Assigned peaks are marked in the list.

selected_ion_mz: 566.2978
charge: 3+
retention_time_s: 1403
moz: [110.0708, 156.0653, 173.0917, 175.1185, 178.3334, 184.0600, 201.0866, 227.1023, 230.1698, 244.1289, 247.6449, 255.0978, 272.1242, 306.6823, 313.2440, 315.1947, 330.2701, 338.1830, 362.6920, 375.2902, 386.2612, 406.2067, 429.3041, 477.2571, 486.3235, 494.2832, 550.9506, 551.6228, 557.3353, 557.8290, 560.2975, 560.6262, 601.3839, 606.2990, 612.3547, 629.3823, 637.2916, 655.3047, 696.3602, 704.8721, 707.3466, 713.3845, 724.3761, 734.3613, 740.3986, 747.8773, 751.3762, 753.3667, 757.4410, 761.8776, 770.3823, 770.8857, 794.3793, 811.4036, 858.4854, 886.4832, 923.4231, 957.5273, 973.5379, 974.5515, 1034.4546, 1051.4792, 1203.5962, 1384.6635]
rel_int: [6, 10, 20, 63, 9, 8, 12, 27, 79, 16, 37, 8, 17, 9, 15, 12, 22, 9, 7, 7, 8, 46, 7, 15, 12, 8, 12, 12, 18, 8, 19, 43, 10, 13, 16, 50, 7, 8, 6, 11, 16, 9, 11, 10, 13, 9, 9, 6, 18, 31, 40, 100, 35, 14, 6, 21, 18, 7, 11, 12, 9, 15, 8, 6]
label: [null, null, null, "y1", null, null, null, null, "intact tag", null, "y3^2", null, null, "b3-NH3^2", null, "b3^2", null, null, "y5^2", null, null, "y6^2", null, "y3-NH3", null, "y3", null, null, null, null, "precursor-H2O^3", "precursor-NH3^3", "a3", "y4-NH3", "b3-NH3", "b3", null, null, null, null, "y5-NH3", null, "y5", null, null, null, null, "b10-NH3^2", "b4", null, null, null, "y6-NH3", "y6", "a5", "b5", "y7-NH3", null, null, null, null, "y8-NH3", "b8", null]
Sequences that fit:
* [TMT6plex]-QAK[Lactyl]QESTEYRR, probability 75%

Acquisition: The analysed material came from Homo sapiens. Recorded for this sample: material: cultured cells. Proteolysis was carried out with trypsin. Fragmentation by HCD; spectra measured on Orbitrap Fusion Lumos.